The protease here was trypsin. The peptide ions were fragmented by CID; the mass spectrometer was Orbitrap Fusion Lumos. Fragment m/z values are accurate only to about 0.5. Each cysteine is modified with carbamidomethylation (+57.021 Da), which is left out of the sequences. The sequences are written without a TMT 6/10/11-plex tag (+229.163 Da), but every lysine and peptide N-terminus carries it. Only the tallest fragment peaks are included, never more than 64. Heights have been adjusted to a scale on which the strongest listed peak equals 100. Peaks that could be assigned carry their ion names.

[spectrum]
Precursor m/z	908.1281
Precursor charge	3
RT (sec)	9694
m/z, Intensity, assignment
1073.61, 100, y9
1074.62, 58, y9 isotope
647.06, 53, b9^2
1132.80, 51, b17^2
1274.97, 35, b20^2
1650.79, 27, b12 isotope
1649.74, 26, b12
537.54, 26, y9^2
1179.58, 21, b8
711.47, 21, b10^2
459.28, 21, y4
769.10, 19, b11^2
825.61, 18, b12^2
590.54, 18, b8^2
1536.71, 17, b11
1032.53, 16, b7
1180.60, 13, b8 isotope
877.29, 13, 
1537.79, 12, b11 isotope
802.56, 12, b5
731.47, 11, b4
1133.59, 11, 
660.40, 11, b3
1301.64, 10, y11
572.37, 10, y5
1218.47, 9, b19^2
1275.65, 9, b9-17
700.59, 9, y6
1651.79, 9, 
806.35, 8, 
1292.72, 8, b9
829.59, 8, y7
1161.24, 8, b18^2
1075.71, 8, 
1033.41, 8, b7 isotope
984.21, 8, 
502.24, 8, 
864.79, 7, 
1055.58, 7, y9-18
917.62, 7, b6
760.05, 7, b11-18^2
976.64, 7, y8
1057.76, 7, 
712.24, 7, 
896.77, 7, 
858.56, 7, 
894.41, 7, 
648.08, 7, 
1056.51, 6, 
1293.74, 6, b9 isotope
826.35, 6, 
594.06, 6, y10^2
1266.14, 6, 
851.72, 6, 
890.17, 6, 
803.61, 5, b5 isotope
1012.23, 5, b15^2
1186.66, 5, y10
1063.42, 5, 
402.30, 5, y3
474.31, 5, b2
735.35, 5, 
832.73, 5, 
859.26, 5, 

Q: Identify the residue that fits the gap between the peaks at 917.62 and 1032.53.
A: The step is 114.91; aspartate (D) has residue mass 115.03 and matches it.

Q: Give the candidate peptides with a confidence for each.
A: MLWAADDFLEDLPFEQIGNLR
Estimated probability: 99%

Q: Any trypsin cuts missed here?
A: No missed cleavages.

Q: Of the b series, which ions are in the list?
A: b2, b3, b4, b5, b6, b7, b8, b9, b10, b11, b12, b15, b17, b18, b19 and b20.

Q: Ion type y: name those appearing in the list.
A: y3, y4, y5, y6, y7, y8, y9, y10 and y11.

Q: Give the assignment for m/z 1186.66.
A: The ion at m/z 1186.66 is y10, corresponding to the last 10 residues (LPFEQIGNLR), charge 1+.